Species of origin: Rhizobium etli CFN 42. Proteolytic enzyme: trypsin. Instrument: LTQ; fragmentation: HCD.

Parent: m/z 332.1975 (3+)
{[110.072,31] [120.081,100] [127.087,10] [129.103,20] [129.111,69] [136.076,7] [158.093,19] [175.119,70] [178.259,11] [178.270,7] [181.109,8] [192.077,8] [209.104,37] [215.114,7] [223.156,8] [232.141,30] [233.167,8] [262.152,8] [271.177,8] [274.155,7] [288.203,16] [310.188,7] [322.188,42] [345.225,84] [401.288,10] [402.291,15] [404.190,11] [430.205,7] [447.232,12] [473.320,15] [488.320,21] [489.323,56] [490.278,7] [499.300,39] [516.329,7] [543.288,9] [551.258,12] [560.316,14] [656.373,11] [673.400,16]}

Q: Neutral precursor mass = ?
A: It comes to 993.571 Da, via (m/z − 1.00728) × 3.

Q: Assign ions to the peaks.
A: {"175.12": "y1", "232.14": "y2", "447.23": "y4", "560.32": "y5", "673.40": "y6", "322.19": "b3", "158.09": "y1-NH3", "215.11": "y2-NH3", "430.21": "y4-NH3", "543.29": "y5-NH3", "656.37": "y6-NH3", "110.07": "imm H"}

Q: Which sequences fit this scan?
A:
1. IAHILNTGR, very strong

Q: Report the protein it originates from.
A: DNA 3'-5' helicase (uvrD2, Q2K6E9), residues 74 to 82.

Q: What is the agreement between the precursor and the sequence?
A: With a calculated m/z of 332.1979, the error comes to -1.3 ppm.